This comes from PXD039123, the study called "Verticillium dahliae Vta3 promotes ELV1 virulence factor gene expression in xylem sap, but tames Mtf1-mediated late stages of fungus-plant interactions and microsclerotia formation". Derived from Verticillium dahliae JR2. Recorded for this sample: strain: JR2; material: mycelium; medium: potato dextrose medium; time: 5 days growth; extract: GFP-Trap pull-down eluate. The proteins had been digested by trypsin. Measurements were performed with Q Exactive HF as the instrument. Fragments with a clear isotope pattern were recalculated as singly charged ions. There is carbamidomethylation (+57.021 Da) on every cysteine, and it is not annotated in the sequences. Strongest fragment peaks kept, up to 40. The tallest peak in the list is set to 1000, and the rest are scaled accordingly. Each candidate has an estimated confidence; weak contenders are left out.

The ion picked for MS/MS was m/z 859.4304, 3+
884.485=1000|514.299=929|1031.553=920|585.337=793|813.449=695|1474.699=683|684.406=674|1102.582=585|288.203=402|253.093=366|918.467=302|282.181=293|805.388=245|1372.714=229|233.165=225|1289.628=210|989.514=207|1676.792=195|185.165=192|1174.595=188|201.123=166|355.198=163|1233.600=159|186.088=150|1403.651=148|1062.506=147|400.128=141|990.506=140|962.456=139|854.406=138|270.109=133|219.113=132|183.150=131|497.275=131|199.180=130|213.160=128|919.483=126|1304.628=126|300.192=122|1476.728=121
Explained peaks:
288.203  y2 +LR
514.299  y4 +PE
585.337  y5 +A
684.406  y6 +V
813.449  y7 +E
884.485  y8 +A
1031.553  y9 +F
1102.582  y10 +A
805.388  b6
918.467  b7 +L
989.514  b8 +A
1174.595  b10 +NA
1289.628  b11 +D
1403.651  b12 +N
1474.699  b13 +A
497.275  y4-NH3
199.180  a2
186.088  int AN
219.113  int AF
253.093  int HD
Match: LLYHDYLANADNAAFAEVAPELR
Confidence in the match: 99%
Mods: none
Formula: C117H174N30O36
Monoisotopic mass: 2575.2707 Da
Error: -0.5 ppm
Share of listed intensity explained: 73%
Backbone bonds with an ion: 14 of 22
Precursor neutral mass: 2575.269 Da